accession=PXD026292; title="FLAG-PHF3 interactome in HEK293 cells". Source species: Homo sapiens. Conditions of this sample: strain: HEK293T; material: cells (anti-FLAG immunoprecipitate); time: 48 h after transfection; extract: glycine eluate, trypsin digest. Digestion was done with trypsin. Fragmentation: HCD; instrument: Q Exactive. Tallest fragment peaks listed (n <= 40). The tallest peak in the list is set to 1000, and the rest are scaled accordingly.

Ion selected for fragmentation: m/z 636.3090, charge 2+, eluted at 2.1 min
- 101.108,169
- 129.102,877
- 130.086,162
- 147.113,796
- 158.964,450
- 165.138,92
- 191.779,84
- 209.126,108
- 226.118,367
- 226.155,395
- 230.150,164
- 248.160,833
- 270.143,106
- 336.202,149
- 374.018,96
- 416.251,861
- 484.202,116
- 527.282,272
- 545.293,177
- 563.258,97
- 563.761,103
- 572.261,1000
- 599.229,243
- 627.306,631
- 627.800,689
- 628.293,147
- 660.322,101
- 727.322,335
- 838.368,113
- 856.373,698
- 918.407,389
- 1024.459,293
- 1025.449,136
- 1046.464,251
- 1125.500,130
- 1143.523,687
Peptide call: KPQEEDEPATK
Conf.: 99%
Not ruled out: nothing close
Formula: C53H86N14O22
Error: -0.5 ppm
Intensity explained: 92%
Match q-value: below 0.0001
Order taken from the database: P8-A9
Peak assignments: 147.113: y_1; 248.160: y_2; 416.251: y_4; 545.293: y_5; 660.322: y_6; 918.407: y_8; 1046.464: y_9; 1143.523: y_10; 572.261: y_10 2+; 226.155: b_2; 727.322: b_6; 856.373: b_7; 1024.459: b_9; 1125.500: b_10; 563.258: b_10 2+; 129.102: y_1-H2O; 130.086: y_1-NH3; 230.150: y_2-H2O; 527.282: y_5-H2O; 209.126: b_2-NH3; 336.202: b_3-H2O; 838.368: b_7-H2O; 101.108: a_1; 627.306: p-H2O 2+; 627.800: p-NH3 2+; 226.118: internal PQ; 270.143: internal PAT; 484.202: internal PQEE; 599.229: internal PQEED; 563.761: b_10 2+ M+1